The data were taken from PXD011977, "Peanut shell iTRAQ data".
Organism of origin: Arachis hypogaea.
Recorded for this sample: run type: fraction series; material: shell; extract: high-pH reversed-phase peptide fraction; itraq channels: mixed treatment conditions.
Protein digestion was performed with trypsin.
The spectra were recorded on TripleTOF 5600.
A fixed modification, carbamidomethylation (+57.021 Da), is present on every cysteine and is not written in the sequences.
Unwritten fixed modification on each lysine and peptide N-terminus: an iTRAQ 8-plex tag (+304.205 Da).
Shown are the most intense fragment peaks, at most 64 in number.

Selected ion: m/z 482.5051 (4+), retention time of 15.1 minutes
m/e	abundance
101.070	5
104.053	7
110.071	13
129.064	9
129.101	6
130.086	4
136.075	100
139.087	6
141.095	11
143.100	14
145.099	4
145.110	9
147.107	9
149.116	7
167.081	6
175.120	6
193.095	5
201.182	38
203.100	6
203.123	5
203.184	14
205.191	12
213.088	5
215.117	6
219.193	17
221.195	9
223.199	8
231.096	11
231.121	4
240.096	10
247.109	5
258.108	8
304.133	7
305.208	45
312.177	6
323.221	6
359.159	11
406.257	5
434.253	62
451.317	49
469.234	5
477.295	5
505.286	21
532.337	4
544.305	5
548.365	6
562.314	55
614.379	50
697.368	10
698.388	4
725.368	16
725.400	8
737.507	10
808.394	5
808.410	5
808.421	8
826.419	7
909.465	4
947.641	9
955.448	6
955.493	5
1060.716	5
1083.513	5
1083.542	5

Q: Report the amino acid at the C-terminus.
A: K = lysine.

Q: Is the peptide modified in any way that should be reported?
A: No, none.

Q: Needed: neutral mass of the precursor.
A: Subtract 1.00728 from the m/z and multiply the result by 4: 1925.991 Da.

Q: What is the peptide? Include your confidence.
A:
1. EAGYTEQMVYK | 0.99

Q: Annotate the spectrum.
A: Y immonium at 136.075, b1 at 434.253, b3 at 562.314, y2 at 614.379, y1 at 451.317, whole tag at 305.208, b2 at 505.286, b4 at 725.368, internal-TE at 231.096, internal-EQ-H2O at 240.096, internal-AG at 129.064, internal-EQ at 258.108, M immonium at 104.053, b5 at 826.419, b6 at 955.448, internal-TE-CO at 203.100, a1 at 406.257, Q immonium at 101.070, a2 at 477.295, b3-H2O at 544.305, b5-H2O at 808.410, b7 at 1083.513

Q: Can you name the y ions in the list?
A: y1 and y2.

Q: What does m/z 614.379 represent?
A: m/z 614.379 is identified as y2, representing the last 2 residues (YK), charge 1+.

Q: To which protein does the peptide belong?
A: NADH-cytochrome b5 reductase (Ahy_B10g100658, A0A444WXE2), residues 324 to 334.

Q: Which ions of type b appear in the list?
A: b1, b2, b3, b4, b5, b6 and b7.